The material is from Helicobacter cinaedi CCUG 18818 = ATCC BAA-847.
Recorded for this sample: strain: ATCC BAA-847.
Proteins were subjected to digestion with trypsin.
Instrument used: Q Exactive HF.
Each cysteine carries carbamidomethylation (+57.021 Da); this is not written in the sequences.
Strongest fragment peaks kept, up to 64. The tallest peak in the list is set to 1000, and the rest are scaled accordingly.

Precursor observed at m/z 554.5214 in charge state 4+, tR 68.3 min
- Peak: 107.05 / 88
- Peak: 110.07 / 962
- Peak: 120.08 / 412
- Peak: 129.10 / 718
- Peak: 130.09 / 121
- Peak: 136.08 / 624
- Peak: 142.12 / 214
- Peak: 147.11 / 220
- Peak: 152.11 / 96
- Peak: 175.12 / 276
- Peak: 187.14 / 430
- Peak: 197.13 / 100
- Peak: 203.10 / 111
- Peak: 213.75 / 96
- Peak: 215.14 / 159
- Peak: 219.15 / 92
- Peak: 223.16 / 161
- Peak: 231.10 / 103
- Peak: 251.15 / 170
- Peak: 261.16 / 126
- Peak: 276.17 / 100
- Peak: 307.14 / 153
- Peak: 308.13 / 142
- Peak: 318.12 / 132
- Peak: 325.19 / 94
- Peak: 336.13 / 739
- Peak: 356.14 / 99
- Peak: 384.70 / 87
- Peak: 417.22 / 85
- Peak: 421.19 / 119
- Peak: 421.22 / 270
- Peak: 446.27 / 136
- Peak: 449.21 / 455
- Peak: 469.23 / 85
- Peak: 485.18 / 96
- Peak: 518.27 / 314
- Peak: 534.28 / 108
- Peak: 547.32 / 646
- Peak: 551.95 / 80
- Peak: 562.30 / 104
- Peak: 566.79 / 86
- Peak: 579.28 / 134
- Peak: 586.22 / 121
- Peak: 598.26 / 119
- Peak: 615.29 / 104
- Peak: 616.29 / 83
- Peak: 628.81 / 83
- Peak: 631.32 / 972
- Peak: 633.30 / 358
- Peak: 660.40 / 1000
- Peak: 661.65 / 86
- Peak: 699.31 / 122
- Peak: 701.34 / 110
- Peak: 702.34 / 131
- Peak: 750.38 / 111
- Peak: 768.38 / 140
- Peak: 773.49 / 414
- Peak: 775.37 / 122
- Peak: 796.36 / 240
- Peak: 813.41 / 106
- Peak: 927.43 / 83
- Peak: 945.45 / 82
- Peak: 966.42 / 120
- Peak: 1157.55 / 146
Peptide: LTESMHIFVSNSTHPINCK
P(correct): 99%
PTMs: only the fixed ones | Chemical formula: C95H151N27O30S2 | Theoretical neutral mass: 2214.0562 Da | Precursor mass error: +0.2 ppm | Share of listed intensity explained: 42% | Bond coverage: 13 of 18 | Protein: Hemerythrin HHE cation binding domain protein (HCBAA847_0857, A0AAI8MM78) | Position in protein: 158-176 | Protein's organism: Helicobacter cinaedi | Observed mass: 2214.056 Da
Identified fragments: H immonium 110.07 | F immonium 120.08 | y1-H2O 129.10 | y1-NH3 130.09 | y1 147.11 | a2 187.14 | b2-H2O 197.13 | b2 215.14 | y2 307.14 | internal-PIN 325.19 | internal-SMH 356.14 | y6^2 384.70 | y3 421.19 | internal-SMHI 469.23 | internal-ESMH 485.18 | y4 534.28 | y14^3 551.95 | y10^2 579.28 | y11^2 628.81 | y5 631.32 | b6 699.31 | y18^3 701.34 | y12^2 702.34 | y13-NH3^2 750.38 | y6 768.38 | y16-H2O^2 927.43 | y10 1157.55